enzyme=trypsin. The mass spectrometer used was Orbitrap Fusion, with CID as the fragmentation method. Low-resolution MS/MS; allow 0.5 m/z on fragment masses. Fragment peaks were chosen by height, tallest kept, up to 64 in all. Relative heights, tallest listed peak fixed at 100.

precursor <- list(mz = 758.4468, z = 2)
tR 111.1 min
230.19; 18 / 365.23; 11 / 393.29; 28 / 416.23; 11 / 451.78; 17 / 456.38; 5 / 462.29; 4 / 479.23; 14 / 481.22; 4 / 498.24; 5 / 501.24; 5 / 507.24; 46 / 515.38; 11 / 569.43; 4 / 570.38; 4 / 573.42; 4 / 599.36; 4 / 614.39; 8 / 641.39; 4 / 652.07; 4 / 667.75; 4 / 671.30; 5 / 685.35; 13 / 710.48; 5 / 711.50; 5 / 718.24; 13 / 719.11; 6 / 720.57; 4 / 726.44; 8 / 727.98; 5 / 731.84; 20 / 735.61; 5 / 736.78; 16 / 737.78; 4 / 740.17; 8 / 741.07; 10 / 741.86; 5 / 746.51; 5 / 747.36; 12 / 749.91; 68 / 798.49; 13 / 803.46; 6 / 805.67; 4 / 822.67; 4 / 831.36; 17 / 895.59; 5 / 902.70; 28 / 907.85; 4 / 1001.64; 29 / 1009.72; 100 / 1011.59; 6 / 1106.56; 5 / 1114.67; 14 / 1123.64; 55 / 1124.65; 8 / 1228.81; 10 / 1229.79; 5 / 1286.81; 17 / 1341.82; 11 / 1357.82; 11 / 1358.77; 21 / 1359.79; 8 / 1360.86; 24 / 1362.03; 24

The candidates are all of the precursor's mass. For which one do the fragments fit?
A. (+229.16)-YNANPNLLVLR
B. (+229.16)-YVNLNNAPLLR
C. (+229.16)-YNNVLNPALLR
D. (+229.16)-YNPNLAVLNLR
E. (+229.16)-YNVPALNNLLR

(+229.16)-YNPNLAVLNLR, listed as D. Matches (b and y ions) = 7 for A, 7 for B, 9 for C, 16 for D and 8 for E.

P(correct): 0.99
Annotated peaks:
- y4, 515.38
- y5, 614.39
- y6, 685.35
- y7, 798.49
- y9, 1009.72
- y10, 1123.64
- b1, 393.29
- b2, 507.24
- b4, 718.24
- b5, 831.36
- b6, 902.70
- b7, 1001.64
- b8, 1114.67
- b9, 1228.81
- b10, 1341.82
- y4-NH3, 498.24
- y8-NH3, 895.59
- y10-NH3, 1106.56
- a1, 365.23
- a2, 479.23
- a5, 803.46
- parent-H2O^2+, 749.91
- b4 isotope, 719.11
- y10 isotope, 1124.65
- b9 isotope, 1229.79